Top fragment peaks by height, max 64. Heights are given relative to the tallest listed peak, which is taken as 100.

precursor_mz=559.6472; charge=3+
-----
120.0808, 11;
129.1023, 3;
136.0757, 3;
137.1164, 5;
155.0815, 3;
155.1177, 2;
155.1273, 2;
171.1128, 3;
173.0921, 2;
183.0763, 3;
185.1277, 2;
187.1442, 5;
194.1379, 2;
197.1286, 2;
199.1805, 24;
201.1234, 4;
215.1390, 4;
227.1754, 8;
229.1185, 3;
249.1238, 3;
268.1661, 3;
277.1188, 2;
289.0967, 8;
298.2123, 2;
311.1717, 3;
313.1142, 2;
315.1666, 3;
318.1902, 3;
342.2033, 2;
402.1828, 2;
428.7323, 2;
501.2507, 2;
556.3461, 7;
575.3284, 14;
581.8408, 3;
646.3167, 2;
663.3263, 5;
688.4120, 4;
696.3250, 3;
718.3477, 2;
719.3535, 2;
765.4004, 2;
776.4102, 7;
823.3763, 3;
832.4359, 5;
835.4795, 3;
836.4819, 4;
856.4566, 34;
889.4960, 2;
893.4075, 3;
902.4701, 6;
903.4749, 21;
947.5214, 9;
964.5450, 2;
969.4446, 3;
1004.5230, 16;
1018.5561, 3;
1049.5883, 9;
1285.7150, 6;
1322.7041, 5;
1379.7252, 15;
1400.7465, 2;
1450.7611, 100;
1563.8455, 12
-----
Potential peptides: {"LIAGC[Carbamidomethyl]IGK[Label:13C(6)15N(2)]PLGEQFR[Label:13C(6)15N(4)]": "99%"}
Modifications: carbamidomethylation on C5, a heavy SILAC label on K8 and a heavy SILAC label on R15; Formula: C62[13C]12H123N15[15N]6O20S; Monoisotopic mass: 1675.9199 Da; Precursor mass error: -0.1 ppm; Intensity explained: 57%; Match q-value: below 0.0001; Protein: Exportin-5 (XPO5, Q9HAV4); Protein positions: 1153-1167
Annotation:
-----
120.0808, 11 = imm F;
129.1023, 3 = ?;
136.0757, 3 = ?;
137.1164, 5 = ?;
155.0815, 3 = ?;
155.1177, 2 = ?;
155.1273, 2 = ?;
171.1128, 3 = internal IG;
173.0921, 2 = ?;
183.0763, 3 = ?;
185.1277, 2 = y1;
187.1442, 5 = ?;
194.1379, 2 = internal GK[Label:13C(6)15N(2)];
197.1286, 2 = ?;
199.1805, 24 = a2;
201.1234, 4 = ?;
215.1390, 4 = ?;
227.1754, 8 = b2;
229.1185, 3 = ?;
249.1238, 3 = ?;
268.1661, 3 = internal PLG;
277.1188, 2 = ?;
289.0967, 8 = internal AGC[Carbamidomethyl];
298.2123, 2 = b3;
311.1717, 3 = ?;
313.1142, 2 = ?;
315.1666, 3 = y2-NH3;
318.1902, 3 = ?;
342.2033, 2 = ?;
402.1828, 2 = internal IAGC[Carbamidomethyl];
428.7323, 2 = y7^2+;
501.2507, 2 = ?;
556.3461, 7 = ?;
575.3284, 14 = ?;
581.8408, 3 = y10^2+;
646.3167, 2 = y5;
663.3263, 5 = ?;
688.4120, 4 = ?;
696.3250, 3 = ?;
718.3477, 2 = ?;
719.3535, 2 = ?;
765.4004, 2 = ?;
776.4102, 7 = ?;
823.3763, 3 = ?;
832.4359, 5 = ?;
835.4795, 3 = ?;
836.4819, 4 = ?;
856.4566, 34 = y7;
889.4960, 2 = ?;
893.4075, 3 = ?;
902.4701, 6 = ?;
903.4749, 21 = ?;
947.5214, 9 = ?;
964.5450, 2 = ?;
969.4446, 3 = ?;
1004.5230, 16 = ?;
1018.5561, 3 = ?;
1049.5883, 9 = y9;
1285.7150, 6 = ?;
1322.7041, 5 = y11;
1379.7252, 15 = y12;
1400.7465, 2 = ?;
1450.7611, 100 = y13;
1563.8455, 12 = y14
-----

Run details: Taxonomy: Homo sapiens. Experimental condition: strain: Jurkat T cells with heavy-labelled Raji B cells; material: PD-1-OST affinity-purified complexes from cell lysate; extract: Strep-Tactin affinity purification. Proteins were digested with trypsin. Mass spectrometer used: Orbitrap Fusion Lumos. Where isotope peaks gave a fragment's charge, it was converted to its singly charged m/z.